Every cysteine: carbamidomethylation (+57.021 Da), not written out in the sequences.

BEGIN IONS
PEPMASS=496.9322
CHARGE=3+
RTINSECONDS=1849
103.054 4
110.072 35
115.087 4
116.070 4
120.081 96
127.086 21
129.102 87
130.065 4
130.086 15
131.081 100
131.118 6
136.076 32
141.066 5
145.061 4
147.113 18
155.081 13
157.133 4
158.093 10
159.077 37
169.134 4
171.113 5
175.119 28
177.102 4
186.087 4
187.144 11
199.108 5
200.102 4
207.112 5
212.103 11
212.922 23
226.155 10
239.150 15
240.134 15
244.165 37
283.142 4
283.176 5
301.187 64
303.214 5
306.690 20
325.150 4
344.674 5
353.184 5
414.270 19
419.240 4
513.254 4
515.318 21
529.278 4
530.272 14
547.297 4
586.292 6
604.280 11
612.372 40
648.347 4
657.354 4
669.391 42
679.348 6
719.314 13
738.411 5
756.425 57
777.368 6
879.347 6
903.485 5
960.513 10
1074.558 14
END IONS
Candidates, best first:
* SAQKNGFSGPTLGPK: 99%
PTMs: none
Chemical formula: C65H105N19O21
Calculated monoisotopic mass: 1487.7732 Da
Mass error: +1.0 ppm
Bond coverage: 12 of 14
From protein: Transgelin (DPMN_103316, A0A9D4H5V8)
Protein's organism: Dreissena polymorpha
Neutral mass: 1487.775 Da
Order taken from the database: S1-A2, Q3-K4
Fragment annotation: imm(F) 120.081 | GP-CO internal 127.086 | y1-H2O 129.102 | y1-NH3 130.086 | a2 131.081 | b2-H2O 141.066 | SG internal 145.061 | y1 147.113 | GP internal 155.081 | b2 159.077 | LG internal 171.113 | PT internal 199.108 | AQ internal 200.102 | y2-H2O 226.155 | y2 244.165 | y3-H2O 283.176 | y3 301.187 | y6++ 306.690 | y4 414.270 | y5 515.318 | b5 529.278 | b6 586.292 | y6 612.372 | y7 669.391 | y8-H2O 738.411 | y8 756.425 | y9 903.485 | y10 960.513 | y11 1074.558

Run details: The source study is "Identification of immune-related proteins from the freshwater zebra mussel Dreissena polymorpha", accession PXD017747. The biological source of the sample is Dreissena polymorpha. For digestion, trypsin was used. The mass spectrometer was Q Exactive HF.